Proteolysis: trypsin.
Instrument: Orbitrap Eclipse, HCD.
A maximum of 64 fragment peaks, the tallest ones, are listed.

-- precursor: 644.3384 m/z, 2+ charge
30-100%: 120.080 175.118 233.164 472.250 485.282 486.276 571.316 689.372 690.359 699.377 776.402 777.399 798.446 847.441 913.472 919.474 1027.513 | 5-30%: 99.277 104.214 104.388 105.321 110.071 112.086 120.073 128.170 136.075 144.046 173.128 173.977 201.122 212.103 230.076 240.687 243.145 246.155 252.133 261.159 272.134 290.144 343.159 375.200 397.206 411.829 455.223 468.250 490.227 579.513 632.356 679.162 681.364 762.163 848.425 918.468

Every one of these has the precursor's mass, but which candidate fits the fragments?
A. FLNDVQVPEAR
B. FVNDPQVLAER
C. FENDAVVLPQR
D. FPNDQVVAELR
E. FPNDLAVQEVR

Choose A, FLNDVQVPEAR.

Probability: 99%
Fragment assignments:
- 699.377: y6
- 233.164: a2
- 472.250: y4
- 1027.513: y9
- 120.080: immonium F
- 175.118: y1
- 798.446: y7
- 571.316: y5
- 913.472: b8
- 261.159: b2
- 246.155: y2
- 490.227: b4
- 455.223: y4-NH3
- 375.200: b3
- 681.364: y6-H2O
- 230.076: int(ND)
- 397.206: int(VPEA)
- 343.159: int(LND)
- 112.086: immonium R-NH3